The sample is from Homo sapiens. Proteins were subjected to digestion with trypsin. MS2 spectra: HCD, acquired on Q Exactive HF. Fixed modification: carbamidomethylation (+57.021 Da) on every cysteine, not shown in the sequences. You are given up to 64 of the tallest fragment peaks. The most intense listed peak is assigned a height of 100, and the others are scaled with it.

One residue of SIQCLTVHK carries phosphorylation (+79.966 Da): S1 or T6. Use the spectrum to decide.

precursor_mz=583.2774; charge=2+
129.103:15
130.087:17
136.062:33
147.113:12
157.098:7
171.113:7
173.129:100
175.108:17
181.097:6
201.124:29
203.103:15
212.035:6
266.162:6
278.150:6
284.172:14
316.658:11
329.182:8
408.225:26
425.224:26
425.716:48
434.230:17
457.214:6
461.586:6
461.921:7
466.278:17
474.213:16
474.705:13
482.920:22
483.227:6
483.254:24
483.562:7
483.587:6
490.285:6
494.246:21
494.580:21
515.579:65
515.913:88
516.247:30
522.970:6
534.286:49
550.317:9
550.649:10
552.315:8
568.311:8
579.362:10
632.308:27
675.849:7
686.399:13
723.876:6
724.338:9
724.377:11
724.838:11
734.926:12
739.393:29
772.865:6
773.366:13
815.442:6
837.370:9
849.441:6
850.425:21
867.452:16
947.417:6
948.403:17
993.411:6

T6, not S1, is consistent with b2 at 201.124, b3 at 329.182 and y6 at 837.370. The modification is placed on T6, which gives SIQCLT(+79.97)VHK.

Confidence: 0.99
Labelled peaks:
| m/z | ion |
|---|---|
| 173.129 | a2 |
| 534.286 | precursor-H3PO4++ |
| 201.124 | b2 |
| 739.393 | y6-H3PO4 |
| 948.403 | y7-NH3 |
| 466.278 | y4-H3PO4 |
| 130.087 | y1-NH3 |
| 434.230 | y7-H3PO4++ |
| 867.452 | y7-H3PO4 |
| 474.213 | y7-H2O++ |
| 129.103 | y1-H2O |
| 284.172 | y2 |
| 474.705 | y7-NH3++ |
| 147.113 | y1 |
| 579.362 | y5-H3PO4 |
| 837.370 | y6 |
| 329.182 | b3 |
| 947.417 | y7-H2O |
| 266.162 | y2-H2O |